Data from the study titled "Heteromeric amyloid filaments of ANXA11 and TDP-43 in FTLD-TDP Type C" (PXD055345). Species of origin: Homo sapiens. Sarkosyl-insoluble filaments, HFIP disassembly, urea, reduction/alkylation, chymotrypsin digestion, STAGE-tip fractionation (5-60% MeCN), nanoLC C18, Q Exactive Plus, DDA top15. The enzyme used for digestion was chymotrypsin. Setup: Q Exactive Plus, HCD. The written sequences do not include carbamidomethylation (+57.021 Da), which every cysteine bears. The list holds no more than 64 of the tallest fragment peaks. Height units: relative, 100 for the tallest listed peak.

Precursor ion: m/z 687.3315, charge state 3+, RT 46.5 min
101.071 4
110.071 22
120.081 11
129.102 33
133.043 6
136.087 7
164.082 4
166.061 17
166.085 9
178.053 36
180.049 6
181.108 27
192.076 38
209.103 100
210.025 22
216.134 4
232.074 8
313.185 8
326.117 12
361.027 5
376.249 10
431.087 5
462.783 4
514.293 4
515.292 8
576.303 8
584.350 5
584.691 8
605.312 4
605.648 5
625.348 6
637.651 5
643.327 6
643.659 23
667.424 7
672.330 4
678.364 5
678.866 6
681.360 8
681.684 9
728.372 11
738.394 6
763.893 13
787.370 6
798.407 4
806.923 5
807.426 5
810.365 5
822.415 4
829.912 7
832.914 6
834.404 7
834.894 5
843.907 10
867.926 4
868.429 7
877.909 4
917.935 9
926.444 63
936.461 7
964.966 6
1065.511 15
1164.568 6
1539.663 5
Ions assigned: y1 166.085, y2 326.117, y7 822.415, y8 936.461, y9 1065.511, y10 1164.568, y14++ 834.404, y15++ 877.909, y16++ 926.444, b2 209.103, b16++ 867.926, y16-NH3++ 917.935, a2 181.108, int. SK 216.134, int. AC 232.074, int. PSK 313.185, imm Q 101.071, imm H 110.071, imm F 120.081, imm C(cam) 133.043, b16++ isotope 868.429
Assignment: AHPSKSCQVENGRVIACF
Confidence in the match: almost certain, 99%
Mods: only the fixed ones | Molecular formula: C86H138N28O27S2 | Theoretical neutral mass: 2058.9728 Da | Explained intensity: 46% | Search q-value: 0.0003 | Protein match: Muscleblind-like protein 1 (MBNL1, Q9NR56) | Order not fixed by the main ion series: A1-H2, K5-Q8, G12-A16